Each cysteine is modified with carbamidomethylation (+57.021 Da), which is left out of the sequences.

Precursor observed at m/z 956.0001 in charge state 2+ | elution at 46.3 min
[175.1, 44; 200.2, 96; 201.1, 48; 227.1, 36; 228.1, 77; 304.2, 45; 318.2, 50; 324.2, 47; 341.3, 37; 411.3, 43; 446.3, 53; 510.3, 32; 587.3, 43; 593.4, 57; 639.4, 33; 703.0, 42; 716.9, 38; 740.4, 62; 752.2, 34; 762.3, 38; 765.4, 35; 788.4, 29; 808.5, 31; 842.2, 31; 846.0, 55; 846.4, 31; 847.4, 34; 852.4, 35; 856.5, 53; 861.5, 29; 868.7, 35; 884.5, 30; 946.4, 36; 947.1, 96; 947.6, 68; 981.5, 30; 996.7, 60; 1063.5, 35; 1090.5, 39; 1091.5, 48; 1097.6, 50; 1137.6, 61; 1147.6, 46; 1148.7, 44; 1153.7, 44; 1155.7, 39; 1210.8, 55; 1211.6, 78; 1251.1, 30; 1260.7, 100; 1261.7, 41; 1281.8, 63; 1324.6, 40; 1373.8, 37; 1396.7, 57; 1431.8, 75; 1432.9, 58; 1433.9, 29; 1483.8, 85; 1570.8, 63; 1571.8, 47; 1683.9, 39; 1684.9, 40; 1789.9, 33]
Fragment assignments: 200.2 a2; 228.1 b2; 341.3 b3; 411.3 b4-NH3; 446.3 y4; 593.4 y5; 740.4 y6; 947.1 p-H2O++; 981.5 y8; 1153.7 y10; 1210.8 y11; 1281.8 y12; 1396.7 y13; 1483.8 y14; 1570.8 y15; 1571.8 y15 M+1; 1683.9 y16; 1684.9 y16 M+1
Best hit: QVISSDAGTALQFFGIEK 0.99
Mods: none
Theoretical neutral mass: 1909.9785 Da
Share of listed intensity explained: 34%
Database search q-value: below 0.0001
Taxon: Nitrosopumilus maritimus
Observed mass: 1909.986 Da

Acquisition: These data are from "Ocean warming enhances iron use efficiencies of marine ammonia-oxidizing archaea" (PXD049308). The sample was obtained from Nitrosopumilus maritimus SCM1. Experimental condition: strain: SCM1; material: whole cells; medium: trace metal clean medium with 1 mM ammonia. Enzymatic digestion was performed using trypsin. Instrument = Orbitrap Fusion. Fragment masses are of low resolution, good to about 0.5 m/z.